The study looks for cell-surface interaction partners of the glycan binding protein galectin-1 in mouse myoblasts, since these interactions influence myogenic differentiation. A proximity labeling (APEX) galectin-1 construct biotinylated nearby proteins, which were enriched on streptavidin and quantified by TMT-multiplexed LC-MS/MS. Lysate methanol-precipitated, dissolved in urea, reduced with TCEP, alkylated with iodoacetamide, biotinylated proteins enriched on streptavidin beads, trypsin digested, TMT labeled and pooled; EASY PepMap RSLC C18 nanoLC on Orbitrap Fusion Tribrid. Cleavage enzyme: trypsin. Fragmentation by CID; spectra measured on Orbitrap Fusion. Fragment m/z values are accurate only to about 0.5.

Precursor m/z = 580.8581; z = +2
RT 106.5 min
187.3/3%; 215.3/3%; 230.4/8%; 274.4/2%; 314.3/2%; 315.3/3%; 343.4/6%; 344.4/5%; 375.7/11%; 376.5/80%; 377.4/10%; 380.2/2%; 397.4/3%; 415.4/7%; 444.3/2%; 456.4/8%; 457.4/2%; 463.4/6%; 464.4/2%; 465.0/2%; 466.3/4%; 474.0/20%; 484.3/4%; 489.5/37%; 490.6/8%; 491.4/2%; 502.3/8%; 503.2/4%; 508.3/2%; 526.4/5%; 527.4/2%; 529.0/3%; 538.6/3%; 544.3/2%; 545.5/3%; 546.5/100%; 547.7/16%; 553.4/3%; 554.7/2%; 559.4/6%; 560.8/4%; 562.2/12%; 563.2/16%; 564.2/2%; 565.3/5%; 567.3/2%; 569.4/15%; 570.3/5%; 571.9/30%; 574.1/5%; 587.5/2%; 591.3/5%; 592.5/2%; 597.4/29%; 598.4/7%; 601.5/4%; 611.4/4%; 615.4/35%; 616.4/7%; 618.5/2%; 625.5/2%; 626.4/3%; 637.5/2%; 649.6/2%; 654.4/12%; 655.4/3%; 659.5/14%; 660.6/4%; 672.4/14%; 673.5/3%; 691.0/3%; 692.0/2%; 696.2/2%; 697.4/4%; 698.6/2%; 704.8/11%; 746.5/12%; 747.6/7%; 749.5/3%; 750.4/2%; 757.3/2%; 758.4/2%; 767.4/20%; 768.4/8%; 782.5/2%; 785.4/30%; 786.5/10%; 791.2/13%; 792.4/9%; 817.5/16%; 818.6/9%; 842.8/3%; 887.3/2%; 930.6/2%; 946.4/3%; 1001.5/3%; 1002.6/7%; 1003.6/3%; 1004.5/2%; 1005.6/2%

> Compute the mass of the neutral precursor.
1159.702 Da, obtained as 2 × (m/z − 1.00728).

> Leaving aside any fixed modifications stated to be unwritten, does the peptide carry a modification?
Yes. What should be reported: a TMT 6/10/11-plex tag on K9.

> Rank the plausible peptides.
1. TLEASLGLK(tmt) (0.99)

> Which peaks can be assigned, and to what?
376.5,y1
377.4,y1+i
415.4,b4
474.0,y7^2
484.3,b5-H2O
489.5,y2
490.6,y2+i
502.3,b5
546.5,y3
571.9,p-H2O^2
597.4,b6-H2O
598.4,b6-H2O+i
615.4,b6
616.4,b6+i
654.4,b7-H2O
655.4,b7-H2O+i
659.5,y4
660.6,y4+i
672.4,b7
673.5,b7+i
746.5,y5
747.6,y5+i
767.4,b8-H2O
768.4,b8-H2O+i
785.4,b8
786.5,b8+i
817.5,y6
818.6,y6+i

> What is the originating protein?
Torsin-1A-interacting protein 1 (Tor1aip1, Q921T2), residues 530 to 538.

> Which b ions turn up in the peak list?
b4, b5, b6, b7 and b8.

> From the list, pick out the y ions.
y1, y2, y3, y4, y5, y6 and y7.

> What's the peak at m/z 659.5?
The ion observed at m/z 659.5 is y4. It represents the last 4 residues (LGLK), charge 1+.